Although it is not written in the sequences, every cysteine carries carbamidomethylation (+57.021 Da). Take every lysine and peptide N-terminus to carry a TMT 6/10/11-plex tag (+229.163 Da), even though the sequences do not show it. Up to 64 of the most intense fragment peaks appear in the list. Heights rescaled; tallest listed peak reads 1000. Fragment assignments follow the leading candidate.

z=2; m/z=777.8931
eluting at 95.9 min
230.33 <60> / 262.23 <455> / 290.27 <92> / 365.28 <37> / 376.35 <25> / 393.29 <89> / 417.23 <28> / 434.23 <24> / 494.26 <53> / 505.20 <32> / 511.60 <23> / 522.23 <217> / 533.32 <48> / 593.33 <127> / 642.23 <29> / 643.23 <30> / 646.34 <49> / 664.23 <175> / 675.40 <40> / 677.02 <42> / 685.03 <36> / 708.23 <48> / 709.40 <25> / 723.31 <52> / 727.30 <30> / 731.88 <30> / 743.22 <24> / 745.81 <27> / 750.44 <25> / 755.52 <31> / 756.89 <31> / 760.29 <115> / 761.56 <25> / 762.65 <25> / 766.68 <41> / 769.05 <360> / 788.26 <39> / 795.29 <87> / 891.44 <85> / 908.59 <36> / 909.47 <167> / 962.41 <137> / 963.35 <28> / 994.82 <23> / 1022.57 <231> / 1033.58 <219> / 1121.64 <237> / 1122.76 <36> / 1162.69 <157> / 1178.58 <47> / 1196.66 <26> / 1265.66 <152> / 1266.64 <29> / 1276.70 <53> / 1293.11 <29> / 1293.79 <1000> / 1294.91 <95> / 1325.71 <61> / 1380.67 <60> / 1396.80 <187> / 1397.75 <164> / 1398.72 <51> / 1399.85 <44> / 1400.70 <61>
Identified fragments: 262.23 = y2 | 434.23 = y4 | 533.32 = y5 | 760.29 = y7 | 891.44 = y8 | 962.41 = y9 | 1033.58 = y10 | 1162.69 = y11 | 393.29 = b1 | 522.23 = b2 | 593.33 = b3 | 664.23 = b4 | 795.29 = b5 | 909.47 = b6 | 1022.57 = b7 | 1121.64 = b8 | 1178.58 = b9 | 1293.79 = b10 | 1380.67 = b11 | 417.23 = y4-NH3 | 1276.70 = b10-NH3 | 365.28 = a1 | 494.26 = a2 | 1265.66 = a10 | 769.05 = parent-H2O²⁺ | 963.35 = y9 isotope | 1122.76 = b8 isotope | 1294.91 = b10 isotope
Matches:
- YEAAMNLVGDSR - 99%
Modified residues: only the fixed ones; Calculated monoisotopic mass: 1553.7711 Da; Backbone bonds with an ion: 11 of 11; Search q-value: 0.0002; Protein: Phospholipid-transporting ATPase (PAPYR_5284, A0ABQ8UPZ3); Location: 716-727; Organism: Paratrimastix pyriformis; Precursor neutral mass: 1553.772 Da; Stretches of unproven order: none

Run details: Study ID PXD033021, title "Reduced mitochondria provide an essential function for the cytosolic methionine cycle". Taxon: Paratrimastix pyriformis. Sample details: material: cells; tmt channels: differential centrifugation subcellular fractions (LOPIT). The proteins had been digested by trypsin. The mass spectrometer used was Orbitrap Fusion, with CID as the fragmentation method. Fragment m/z values are accurate only to about 0.5.